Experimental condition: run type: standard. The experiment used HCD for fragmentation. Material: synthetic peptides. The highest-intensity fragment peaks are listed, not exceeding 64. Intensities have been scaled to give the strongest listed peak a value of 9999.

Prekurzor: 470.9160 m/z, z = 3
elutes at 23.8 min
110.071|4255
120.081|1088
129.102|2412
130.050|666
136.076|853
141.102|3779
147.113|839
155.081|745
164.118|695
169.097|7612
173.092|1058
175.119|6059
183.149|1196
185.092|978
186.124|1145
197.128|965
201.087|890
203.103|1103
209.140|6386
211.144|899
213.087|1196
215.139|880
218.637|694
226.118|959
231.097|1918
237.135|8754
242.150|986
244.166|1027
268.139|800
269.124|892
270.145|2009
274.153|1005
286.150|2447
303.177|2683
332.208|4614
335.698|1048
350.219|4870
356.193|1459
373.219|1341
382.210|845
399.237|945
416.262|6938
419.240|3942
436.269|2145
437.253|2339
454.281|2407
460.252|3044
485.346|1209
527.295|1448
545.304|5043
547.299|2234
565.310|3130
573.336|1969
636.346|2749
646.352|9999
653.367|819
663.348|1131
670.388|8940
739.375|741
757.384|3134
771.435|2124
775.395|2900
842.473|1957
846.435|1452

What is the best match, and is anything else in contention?
HVISQAETELQR, probability 0.99

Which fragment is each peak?
m/z 175.119: y1 +R
m/z 303.177: y2 +Q
m/z 416.262: y3 +L
m/z 545.304: y4 +E
m/z 646.352: y5 +T
m/z 775.395: y6 +E
m/z 846.435: y7 +A
m/z 237.135: b2 +HV
m/z 350.219: b3 +I
m/z 437.253: b4 +S
m/z 565.310: b5 +Q
m/z 636.346: b6 +A
m/z 286.150: y2-17
m/z 399.237: y3-17
m/z 527.295: y4-18
m/z 757.384: y6-18
m/z 332.208: b3-18
m/z 419.240: b4-18
m/z 547.299: b5-18
m/z 274.153: b5-18(2+)
m/z 209.140: a2
m/z 173.092: internal AE-28
m/z 201.087: internal AE
m/z 203.103: internal ET-28
m/z 213.087: internal ET-18
m/z 231.097: internal ET
m/z 242.150: internal LQ
m/z 110.071: Imm-H